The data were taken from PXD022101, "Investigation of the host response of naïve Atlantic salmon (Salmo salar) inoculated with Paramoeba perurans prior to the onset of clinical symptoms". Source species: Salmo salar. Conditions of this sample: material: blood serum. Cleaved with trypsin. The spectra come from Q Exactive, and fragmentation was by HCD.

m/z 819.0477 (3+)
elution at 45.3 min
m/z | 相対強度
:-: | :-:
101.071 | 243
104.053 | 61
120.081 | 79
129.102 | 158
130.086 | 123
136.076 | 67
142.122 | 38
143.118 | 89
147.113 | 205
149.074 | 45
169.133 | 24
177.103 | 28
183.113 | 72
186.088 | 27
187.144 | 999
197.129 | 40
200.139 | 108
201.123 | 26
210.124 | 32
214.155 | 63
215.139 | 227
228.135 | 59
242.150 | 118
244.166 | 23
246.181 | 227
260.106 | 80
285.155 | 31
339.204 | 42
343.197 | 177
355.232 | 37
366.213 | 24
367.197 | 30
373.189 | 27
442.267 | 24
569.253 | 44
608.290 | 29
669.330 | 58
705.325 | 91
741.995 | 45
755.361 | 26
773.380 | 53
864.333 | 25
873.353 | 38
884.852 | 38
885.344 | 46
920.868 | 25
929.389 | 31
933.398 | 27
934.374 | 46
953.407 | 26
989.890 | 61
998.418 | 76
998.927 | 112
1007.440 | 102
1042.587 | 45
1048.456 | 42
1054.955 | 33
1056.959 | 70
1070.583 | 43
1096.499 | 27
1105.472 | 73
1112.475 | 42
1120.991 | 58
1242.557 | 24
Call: TIQVGVISWGTNDLC(+57.02)PGGNSDVK with a potassium ion in place of a proton (+37.956 Da) (unlocalised)
Certainty: low
Precursor neutral mass: 2454.121 Da
Peak annotations: a2+ = 187.144; imm(Q) = 101.071; y2+ = 246.181; b2+ = 215.139; y1+ = 147.113; b3+ = 343.197; y1-H2O+ = 129.102; y1-NH3+ = 130.086; int(IQ) = 242.150; y19-NH3++ = 998.927; int(QV-CO) = 200.139; y19++ = 1007.440; int(IS-H2O) = 183.113; int(IQ-CO) = 214.155; int(QV) = 228.135; y21++ = 1120.991; y8+ = 773.380; y20-NH3++ = 1048.456; b2-H2O+ = 197.129; y17++ = 929.389; int(QVG) = 285.155; y9+ = 933.398; int(IS) = 201.123; y8-H2O+ = 755.361; y16-NH3++ = 864.333; b4+ = 442.267